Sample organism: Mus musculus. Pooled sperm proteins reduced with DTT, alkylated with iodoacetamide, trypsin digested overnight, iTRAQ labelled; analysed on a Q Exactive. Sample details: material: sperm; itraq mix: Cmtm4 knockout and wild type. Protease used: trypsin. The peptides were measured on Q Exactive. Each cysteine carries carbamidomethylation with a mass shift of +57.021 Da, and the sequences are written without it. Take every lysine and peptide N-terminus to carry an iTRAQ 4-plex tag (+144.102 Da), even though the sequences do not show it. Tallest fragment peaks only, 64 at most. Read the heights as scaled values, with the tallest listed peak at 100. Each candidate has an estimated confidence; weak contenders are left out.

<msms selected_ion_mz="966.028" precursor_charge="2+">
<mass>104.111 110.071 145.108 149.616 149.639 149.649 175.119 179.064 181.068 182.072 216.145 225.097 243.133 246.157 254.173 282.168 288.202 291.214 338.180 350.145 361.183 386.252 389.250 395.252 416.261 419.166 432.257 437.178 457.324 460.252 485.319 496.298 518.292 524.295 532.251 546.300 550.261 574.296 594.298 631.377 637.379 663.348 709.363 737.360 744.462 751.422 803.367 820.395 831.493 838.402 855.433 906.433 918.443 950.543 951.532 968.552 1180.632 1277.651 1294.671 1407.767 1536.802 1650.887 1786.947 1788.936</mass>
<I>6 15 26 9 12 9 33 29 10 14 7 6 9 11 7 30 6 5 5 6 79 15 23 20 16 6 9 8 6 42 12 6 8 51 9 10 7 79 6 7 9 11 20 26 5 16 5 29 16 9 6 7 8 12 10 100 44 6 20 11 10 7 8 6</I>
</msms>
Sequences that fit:
* HLEINPDHSIIETLR: 99%
Molecular formula: C82[13C]3H139N24[15N]O26
Share of listed intensity explained: 51%
Source protein: Heat shock protein HSP 90-alpha (Hsp90aa1, P07901)
Organism: Mus musculus
Matched peaks: 175.119 is y1 +R, 288.202 is y2 +L, 389.250 is y3 +T, 518.292 is y4 +E, 631.377 is y5 +I, 744.462 is y6 +I, 831.493 is y7 +S, 968.552 is y8 +H, 1180.632 is y10 +PD, 1294.671 is y11 +N, 1407.767 is y12 +I, 1536.802 is y13 +E, 282.168 is b1 +H, 395.252 is b2 +L, 524.295 is b3 +E, 637.379 is b4 +I, 751.422 is b5 +N, 594.298 is b9(2+), 950.543 is y8-18, 951.532 is y8-17, 1277.651 is y11-17, 254.173 is a1, 496.298 is a3, 225.097 is int HS, 243.133 is int LE, 338.180 is int HSI, 350.145 is int PDH, 437.178 is int PDHS, 550.261 is int PDHSI, 663.348 is int PDHSII, 110.071 is imm(H), 145.108 is whole tag